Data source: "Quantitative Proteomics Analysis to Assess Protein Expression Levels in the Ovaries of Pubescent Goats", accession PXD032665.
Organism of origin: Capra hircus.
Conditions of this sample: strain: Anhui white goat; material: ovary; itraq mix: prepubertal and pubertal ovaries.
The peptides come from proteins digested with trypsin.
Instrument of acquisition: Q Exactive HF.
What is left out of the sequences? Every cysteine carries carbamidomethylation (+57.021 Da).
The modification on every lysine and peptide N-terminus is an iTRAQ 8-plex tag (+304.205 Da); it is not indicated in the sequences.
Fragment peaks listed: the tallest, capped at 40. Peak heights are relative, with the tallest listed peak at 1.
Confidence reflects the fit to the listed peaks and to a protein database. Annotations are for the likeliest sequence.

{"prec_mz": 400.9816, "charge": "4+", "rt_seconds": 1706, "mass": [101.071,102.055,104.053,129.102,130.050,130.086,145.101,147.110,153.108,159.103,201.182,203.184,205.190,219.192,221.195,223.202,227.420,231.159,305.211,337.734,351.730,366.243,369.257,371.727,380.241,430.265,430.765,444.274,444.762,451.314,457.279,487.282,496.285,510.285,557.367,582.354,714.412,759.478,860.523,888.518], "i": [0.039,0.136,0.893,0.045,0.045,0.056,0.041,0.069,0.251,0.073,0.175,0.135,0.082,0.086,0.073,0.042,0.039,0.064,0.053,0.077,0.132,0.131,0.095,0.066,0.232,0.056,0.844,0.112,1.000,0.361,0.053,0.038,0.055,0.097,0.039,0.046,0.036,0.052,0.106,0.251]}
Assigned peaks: 451.314 [y_1], 582.354 [y_2], 231.159 [b_1++], 351.730 [b_3++], 759.478 [b_4], 380.241 [b_4++], 888.518 [b_5], 444.762 [b_5++], 510.285 [b_6++], 557.367 [b_2-NH3], 371.727 [b_4-NH3++], 860.523 [a_5], 101.071 [imm(Q)], 102.055 [imm(E)], 104.053 [imm(M)], 305.211 [whole tag]
Shortlist: {"RLQGEMMK": "secure, 99%"}
Mods: only the fixed ones | Elemental formula: C54[13C]14H121N19[15N]2O18S2 | Mass error: -4.8 ppm | Observed mass: 1599.897 Da